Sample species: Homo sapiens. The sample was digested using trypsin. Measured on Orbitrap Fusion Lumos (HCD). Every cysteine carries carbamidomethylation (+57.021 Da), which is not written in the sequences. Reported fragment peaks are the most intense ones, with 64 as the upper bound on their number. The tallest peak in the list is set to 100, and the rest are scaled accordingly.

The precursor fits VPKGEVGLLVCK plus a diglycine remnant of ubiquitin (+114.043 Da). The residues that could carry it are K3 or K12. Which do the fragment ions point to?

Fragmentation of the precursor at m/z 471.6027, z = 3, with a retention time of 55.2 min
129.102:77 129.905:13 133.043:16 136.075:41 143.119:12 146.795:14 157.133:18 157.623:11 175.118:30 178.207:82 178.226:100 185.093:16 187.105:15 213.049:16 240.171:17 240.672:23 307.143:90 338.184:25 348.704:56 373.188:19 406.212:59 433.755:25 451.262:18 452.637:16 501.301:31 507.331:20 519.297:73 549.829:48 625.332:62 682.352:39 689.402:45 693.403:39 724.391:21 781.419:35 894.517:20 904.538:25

The modification is assigned to K3: VPK[GG]GEVGLLVCK. K3, not K12, is consistent with y2+ at 307.143, y4+ at 519.297 and b5+ at 625.332.

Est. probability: 0.99
Annotation:
129.102 → y1-H2O+
133.043 → imm. C(cam)
307.143 → y2+
373.188 → int(LVC)
406.212 → y3+
519.297 → y4+
625.332 → b5+
682.352 → int(PK[GG]GEVG)
689.402 → y6+
724.391 → b6+
781.419 → b7+
894.517 → b8+